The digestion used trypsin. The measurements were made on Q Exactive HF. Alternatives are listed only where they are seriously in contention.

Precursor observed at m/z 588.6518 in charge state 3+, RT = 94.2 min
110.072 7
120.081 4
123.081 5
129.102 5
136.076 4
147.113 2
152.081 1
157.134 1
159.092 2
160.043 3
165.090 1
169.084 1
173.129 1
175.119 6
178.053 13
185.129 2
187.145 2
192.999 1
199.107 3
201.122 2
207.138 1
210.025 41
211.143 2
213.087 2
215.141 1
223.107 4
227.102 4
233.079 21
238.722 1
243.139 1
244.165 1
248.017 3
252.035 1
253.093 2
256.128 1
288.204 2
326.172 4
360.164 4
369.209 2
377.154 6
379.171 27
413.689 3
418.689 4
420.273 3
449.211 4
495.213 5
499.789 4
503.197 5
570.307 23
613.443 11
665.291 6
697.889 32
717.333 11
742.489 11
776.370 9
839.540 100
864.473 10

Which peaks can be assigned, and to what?
175.119 = y_1, 288.204 = y_2, 613.443 = y_5, 742.489 = y_6, 839.540 = y_7, 420.273 = y_7++, 503.197 = b_4, 717.333 = b_6, 418.689 = b_7-H2O++, 223.107 = a_2, 360.164 = a_3, 326.172 = internal-PEV, 110.072 = imm H, 136.076 = imm Y

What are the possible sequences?
SYHDITHAPEVLLLR
Match confidence: near certain

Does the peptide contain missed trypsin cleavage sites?
None were missed.

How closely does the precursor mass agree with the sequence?
The calculated m/z comes out at 588.6528, for an error of -1.7 ppm.

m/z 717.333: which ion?
Identity of m/z 717.333: b_6 - the first 6 residues (SYHDIT), charge 1+.

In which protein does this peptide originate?
ER membrane protein complex subunit 1 (CHLRE_01g042550v5, A0A2K3E7I4), residues 532 to 546.